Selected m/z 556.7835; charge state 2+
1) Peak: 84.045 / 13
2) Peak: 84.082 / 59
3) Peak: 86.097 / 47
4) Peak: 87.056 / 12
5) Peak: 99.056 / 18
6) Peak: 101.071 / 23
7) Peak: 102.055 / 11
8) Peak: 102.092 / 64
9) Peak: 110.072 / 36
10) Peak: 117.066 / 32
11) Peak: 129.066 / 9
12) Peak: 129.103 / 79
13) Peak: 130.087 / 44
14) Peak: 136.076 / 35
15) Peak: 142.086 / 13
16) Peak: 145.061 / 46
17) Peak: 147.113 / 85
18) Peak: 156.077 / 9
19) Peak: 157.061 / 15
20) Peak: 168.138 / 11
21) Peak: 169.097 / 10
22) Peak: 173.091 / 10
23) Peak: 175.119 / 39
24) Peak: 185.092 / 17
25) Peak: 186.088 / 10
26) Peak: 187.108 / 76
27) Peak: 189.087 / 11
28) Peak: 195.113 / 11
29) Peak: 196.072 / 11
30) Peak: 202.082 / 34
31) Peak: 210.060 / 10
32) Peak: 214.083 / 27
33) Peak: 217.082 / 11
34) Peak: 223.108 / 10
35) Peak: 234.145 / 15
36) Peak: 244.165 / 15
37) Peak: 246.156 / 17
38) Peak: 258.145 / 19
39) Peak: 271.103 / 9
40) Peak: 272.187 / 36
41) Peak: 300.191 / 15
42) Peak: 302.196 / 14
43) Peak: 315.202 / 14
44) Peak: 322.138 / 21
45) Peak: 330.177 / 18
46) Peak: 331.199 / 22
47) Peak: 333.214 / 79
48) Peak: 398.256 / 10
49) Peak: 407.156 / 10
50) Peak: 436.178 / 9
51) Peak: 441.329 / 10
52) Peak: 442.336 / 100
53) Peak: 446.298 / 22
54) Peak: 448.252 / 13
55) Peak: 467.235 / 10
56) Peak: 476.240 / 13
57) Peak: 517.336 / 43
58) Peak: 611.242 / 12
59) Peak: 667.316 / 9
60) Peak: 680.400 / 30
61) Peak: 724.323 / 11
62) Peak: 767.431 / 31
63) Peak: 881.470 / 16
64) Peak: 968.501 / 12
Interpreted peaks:
- 147.113: y1+
- 333.214: y2+
- 446.298: y3+
- 517.336: y4+
- 680.400: y5+
- 767.431: y6+
- 881.470: y7+
- 968.501: y8+
- 145.061: b2+
- 129.103: y1-H2O+
- 130.087: y1-NH3+
- 315.202: y2-H2O+
- 476.240: y8-NH3++
- 214.083: b3-H2O+
- 117.066: a2+
- 322.138: int SYA
- 84.082: imm(K-NH3)
- 86.097: imm(L/I)
- 87.056: imm(N)
- 136.076: imm(Y)
Proposed sequence: GSSNSYAIK[Carboxymethyl]K
Confidence in the match: 75%
Not ruled out: none found

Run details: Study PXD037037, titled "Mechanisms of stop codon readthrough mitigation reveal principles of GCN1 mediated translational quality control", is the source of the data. Organisms in this study: Caenorhabditis elegans and Homo sapiens. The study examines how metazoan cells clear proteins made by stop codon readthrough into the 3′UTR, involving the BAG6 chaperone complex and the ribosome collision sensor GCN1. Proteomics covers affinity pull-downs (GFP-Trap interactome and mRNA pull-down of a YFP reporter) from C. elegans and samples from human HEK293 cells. The peptides result from digestion with trypsin. The measurements used Q Exactive HF as the mass spectrometer and HCD for fragmentation.